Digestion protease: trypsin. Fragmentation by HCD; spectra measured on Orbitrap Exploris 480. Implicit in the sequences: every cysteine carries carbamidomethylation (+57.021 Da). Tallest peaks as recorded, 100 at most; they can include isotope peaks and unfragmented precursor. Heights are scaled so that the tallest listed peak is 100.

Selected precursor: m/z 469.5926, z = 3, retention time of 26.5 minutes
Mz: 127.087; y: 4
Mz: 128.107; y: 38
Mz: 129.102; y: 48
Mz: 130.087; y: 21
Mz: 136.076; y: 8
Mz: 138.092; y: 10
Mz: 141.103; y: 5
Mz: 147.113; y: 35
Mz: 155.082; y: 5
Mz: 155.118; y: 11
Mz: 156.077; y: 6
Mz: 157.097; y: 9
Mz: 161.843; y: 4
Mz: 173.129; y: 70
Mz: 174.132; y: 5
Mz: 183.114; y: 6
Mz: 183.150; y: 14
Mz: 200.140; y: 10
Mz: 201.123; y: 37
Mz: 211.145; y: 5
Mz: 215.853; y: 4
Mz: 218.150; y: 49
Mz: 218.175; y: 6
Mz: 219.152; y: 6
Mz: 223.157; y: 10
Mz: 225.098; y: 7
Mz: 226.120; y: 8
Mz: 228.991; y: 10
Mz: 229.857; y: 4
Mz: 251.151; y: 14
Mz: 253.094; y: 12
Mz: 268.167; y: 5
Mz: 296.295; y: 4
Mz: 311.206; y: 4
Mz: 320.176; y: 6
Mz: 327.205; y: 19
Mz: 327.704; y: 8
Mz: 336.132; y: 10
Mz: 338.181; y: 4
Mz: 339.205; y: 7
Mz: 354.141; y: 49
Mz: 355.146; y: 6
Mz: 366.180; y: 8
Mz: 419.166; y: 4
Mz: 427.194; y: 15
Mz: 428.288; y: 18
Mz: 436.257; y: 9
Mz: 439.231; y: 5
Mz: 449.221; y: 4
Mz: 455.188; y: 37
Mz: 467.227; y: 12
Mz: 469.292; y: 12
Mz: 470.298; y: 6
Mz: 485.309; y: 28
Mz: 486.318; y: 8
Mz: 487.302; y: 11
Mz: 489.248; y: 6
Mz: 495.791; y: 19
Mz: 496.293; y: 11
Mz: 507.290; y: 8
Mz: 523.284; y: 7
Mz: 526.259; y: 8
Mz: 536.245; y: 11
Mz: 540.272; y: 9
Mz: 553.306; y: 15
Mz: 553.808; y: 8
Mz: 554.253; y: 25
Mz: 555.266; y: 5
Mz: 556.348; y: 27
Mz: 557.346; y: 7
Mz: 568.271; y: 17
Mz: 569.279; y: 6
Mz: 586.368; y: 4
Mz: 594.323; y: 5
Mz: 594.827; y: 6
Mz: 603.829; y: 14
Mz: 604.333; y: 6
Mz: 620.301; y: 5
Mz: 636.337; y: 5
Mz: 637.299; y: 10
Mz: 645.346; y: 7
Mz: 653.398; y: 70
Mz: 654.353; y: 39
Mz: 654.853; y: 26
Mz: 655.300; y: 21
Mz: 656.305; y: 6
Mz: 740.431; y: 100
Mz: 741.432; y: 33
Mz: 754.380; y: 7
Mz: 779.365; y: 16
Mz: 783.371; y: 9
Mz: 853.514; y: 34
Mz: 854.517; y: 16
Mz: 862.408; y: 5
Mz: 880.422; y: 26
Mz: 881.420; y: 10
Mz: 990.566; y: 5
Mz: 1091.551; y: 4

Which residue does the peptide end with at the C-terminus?
K = lysine.

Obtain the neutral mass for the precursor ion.
1405.756 Da, from (m/z − 1.00728) × 3.

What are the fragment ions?
147.113: y(1)+
218.150: y(2)+
428.288: y(4)+
485.309: y(5)+
556.348: y(6)+
653.398: y(7)+
327.205: y(7)++
740.431: y(8)+
853.514: y(9)+
990.566: y(10)+
495.791: y(10)++
553.306: y(11)++
603.829: y(12)++
654.353: y(13)++
201.123: b(2)+
554.253: b(5)+
754.380: b(7)+
129.102: y(1)-H2O+
130.087: y(1)-NH3+
200.140: y(2)-H2O+
594.827: y(12)-H2O++
645.346: y(13)-H2O++
183.114: b(2)-H2O+
536.245: b(5)-H2O+
173.129: a(2)+
526.259: a(5)+
127.087: int. GP-CO
155.082: int. GP
183.150: int. PI-CO
211.145: int. PI
223.157: int. HI-CO
225.098: int. DH-CO
226.120: int. PAG
251.151: int. HI
253.094: int. DH
268.167: int. GPI
336.132: int. TDH-H2O
338.181: int. HIS
339.205: int. AGPI
354.141: int. TDH
366.180: int. DHI
436.257: int. PAGPI
455.188: int. TTDH
467.227: int. TDHI
507.290: int. PAGPIA
174.132: a(2)+ isotope
219.152: y(2)+ isotope
327.704: y(7)++ isotope
355.146: int. TDH isotope
496.293: y(10)++ isotope
553.808: y(11)++ isotope
557.346: y(6)+ isotope
604.333: y(12)++ isotope
654.853: y(13)++ isotope
741.432: y(8)+ isotope
854.517: y(9)+ isotope

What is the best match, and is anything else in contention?
VTTDHISPAGPIAK 99%

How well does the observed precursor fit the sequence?
The calculated value is m/z 469.5928, and the resulting error is -0.4 ppm.

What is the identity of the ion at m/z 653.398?
The peak at m/z 653.398 is the ion y(7)+, which here means the last 7 residues (PAGPIAK), charge 1+.

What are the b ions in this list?
b2, b5 and b7.

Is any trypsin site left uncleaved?
It has none.